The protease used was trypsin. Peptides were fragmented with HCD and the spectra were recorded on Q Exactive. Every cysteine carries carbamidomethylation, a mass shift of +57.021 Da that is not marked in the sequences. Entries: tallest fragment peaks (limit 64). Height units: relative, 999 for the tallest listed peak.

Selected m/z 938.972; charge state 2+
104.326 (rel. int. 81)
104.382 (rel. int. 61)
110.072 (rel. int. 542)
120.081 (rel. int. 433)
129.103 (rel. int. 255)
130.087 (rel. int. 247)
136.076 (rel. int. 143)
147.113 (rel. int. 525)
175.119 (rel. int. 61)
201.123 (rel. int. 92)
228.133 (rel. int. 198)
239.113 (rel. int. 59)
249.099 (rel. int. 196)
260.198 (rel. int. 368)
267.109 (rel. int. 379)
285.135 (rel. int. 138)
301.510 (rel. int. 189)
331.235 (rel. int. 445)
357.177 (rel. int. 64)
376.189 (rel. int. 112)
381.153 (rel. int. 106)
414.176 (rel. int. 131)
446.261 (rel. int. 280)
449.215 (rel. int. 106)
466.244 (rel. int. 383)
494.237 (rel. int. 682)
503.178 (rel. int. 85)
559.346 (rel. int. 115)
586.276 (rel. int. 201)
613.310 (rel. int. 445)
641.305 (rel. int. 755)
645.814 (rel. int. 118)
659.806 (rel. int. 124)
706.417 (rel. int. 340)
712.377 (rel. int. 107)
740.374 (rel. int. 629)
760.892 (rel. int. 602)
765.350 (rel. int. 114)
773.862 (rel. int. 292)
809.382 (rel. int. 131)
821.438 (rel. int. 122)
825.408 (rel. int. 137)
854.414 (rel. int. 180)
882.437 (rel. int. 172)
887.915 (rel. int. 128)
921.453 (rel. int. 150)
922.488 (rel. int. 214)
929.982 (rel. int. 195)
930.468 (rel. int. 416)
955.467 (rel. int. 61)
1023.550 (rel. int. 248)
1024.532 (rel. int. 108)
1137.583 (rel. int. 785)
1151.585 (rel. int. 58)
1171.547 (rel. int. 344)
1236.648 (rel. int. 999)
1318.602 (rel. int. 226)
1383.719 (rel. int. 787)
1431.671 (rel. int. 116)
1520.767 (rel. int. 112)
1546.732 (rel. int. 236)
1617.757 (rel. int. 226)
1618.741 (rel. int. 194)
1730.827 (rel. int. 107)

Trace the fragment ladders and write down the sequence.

At charge 2+, a precursor m/z of 938.972 gives a neutral mass of 1875.929 Da.

y series from the C-terminal end, starting value H2O + H+ (19.018):
y1 147.113: +128.095 = K
y2 260.198: +113.085 = L/I
y3 331.235: +71.037 = A
y4 446.261: +115.026 = D
y5 559.346: +113.085 = L/I
y6 706.417: +147.071 = F
y7 821.438: +115.021 = D
y8 922.488: +101.050 = T
y9 1023.550: +101.062 = T
y10 1137.583: +114.033 = N
y11 1236.648: +99.065 = V
y12 1383.719: +147.071 = F
y13 1520.767: +137.048 = H
From: last y ion; to: whole peptide (MH+); difference: 356.17 = an unresolved gap

The b-ion series, read from the N-terminus, with a start of 1.007 (one proton):
b2 228.133: +227.126 = a gap that may be A + R, or L/I + N, or Q + V (this step gives no order)
b3 357.177: +129.044 = E
b4 494.237: +137.060 = H
b5 641.305: +147.068 = F
b6 740.374: +99.069 = V
b7 854.414: +114.040 = N
b8 955.467: +101.053 = T
b10 1171.547: +216.080 = a gap that may be D + T, or E + S (this step gives no order)
b11 1318.602: +147.055 = F
b13 1546.732: +228.130 = a gap that may be D + L/I, or E + V (this step gives no order)
b14 1617.757: +71.025 = A
b15 1730.827: +113.070 = L/I
Taking water and the last b ion from MH+ leaves 128.10 = K

What the steps support is [227.126 Da]EHFVNTTDFLDALK; they leave the rest open. Mass does not tell L from I, so L stands for either.

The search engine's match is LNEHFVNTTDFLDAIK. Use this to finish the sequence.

- LN: calculated 227.127, observed 227.126
Whole peptide: calculated 1875.937 Da, measured 1875.929.

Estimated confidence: 99%
Identified fragments:
- y11, 1236.648
- y12, 1383.719
- y10, 1137.583
- b5, 641.305
- b4, 494.237
- b6, 740.374
- y13^2, 760.892
- H immonium, 110.072
- y1, 147.113
- y3, 331.235
- a5, 613.310
- F immonium, 120.081
- prec-NH3^2, 930.468
- a4, 466.244
- EH internal, 267.109
- y2, 260.198
- b10, 1171.547
- y6, 706.417
- b13^2, 773.862
- y4, 446.261
- y1-H2O, 129.103
- y9, 1023.550
- y1-NH3, 130.087
- b13, 1546.732
- b11, 1318.602
- b14, 1617.757
- y8, 922.488
- b10^2, 586.276
- b2, 228.133
- EH-H2O internal, 249.099
- prec-H2O^2, 929.982
- b7, 854.414
- y15^2, 882.437
- HF internal, 285.135
- y14^2, 825.408
- b14^2, 809.382
- EHF internal, 414.176
- b11^2, 659.806
- y7, 821.438
- y5, 559.346
- b13-NH3^2, 765.350
- y13, 1520.767
- DFL internal, 376.189
- a6, 712.377
- b15, 1730.827
- NEH internal, 381.153
- b3, 357.177
- b8, 955.467
- EH-CO internal, 239.113